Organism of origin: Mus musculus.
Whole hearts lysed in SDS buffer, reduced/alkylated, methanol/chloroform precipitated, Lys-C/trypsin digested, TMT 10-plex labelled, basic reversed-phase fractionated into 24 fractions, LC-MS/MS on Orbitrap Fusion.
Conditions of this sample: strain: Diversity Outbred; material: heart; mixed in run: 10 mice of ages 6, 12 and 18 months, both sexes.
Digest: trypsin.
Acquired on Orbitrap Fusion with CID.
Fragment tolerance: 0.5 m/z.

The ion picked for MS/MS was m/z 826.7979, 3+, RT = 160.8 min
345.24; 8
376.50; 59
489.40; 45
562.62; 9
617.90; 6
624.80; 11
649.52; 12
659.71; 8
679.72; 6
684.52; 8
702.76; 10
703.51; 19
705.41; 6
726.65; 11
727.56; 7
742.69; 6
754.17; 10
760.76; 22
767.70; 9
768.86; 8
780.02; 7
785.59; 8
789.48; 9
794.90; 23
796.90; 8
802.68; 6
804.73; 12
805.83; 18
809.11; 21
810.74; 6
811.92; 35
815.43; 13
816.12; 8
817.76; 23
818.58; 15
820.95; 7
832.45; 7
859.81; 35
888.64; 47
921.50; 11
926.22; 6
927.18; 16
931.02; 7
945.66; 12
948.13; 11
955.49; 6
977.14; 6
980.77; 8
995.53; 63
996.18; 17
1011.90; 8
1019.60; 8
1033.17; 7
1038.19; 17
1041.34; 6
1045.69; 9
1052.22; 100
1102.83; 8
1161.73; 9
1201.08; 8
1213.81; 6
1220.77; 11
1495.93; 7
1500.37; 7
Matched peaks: 376.50 y1 +K[TMT6plex]; 489.40 y2 +I; 703.51 y4 +DV; 760.76 y5 +G; 859.81 y6 +V; 767.70 y12²⁺; 1038.19 y18²⁺; 945.66 b8; 810.74 b14²⁺; 995.53 b18²⁺; 1052.22 b19²⁺ +I; 742.69 y5-H2O; 888.64 b7 or b16²⁺; 820.95 prec-H2O³⁺
Best candidate: [TMT6plex]-SSNSGLLGPTLYAEVGDVIK[TMT6plex]
Estimated confidence: strong, 90%
Modifications: a TMT 6/10/11-plex tag on the N-terminus and a TMT 6/10/11-plex tag on K20 | Elemental formula: C105[13C]8H186N24[15N]2O35 | Calculated mass: 2477.3783 Da | Precursor mass error: -2.6 ppm | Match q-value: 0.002 | Protein: Coagulation factor V (F5, O88783) | Location: 79-98 | Protein's organism: Mus musculus | Residues whose order the peaks leave open: S1-S2, N3-G8, P9-E14, D17-V18